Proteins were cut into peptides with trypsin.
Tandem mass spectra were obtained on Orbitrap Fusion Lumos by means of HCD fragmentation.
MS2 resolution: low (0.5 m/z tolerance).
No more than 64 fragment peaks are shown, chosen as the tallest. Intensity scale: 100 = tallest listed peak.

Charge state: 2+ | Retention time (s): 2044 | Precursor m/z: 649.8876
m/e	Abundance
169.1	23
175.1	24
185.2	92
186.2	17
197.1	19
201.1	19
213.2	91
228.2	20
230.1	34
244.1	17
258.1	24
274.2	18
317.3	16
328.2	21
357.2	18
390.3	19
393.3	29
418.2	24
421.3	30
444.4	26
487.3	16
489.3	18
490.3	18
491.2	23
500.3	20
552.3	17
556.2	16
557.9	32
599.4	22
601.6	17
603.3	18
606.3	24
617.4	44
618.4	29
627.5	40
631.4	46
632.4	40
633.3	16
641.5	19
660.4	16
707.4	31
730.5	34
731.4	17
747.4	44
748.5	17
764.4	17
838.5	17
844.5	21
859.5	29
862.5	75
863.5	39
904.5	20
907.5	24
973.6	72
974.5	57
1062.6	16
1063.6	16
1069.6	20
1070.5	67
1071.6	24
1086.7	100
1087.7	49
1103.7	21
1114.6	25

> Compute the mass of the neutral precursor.
It is 1297.761 Da, since (m/z − 1.00728) × 2 gives that value.

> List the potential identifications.
IVINELQATGLK, probability 99%

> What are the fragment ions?
185.2 a2
213.2 b2
317.3 y3
418.2 y4
489.3 y5
552.3 b5-17
599.4 y6-18
617.4 y6
730.5 y7
731.4 y7 M+1
859.5 y8
973.6 y9
974.5 y9 M+1
1069.6 y10-17
1086.7 y10
1087.7 y10 M+1

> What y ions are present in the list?
y3, y4, y5, y6, y7, y8, y9 and y10.

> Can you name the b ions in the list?
b2.

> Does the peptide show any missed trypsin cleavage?
Zero.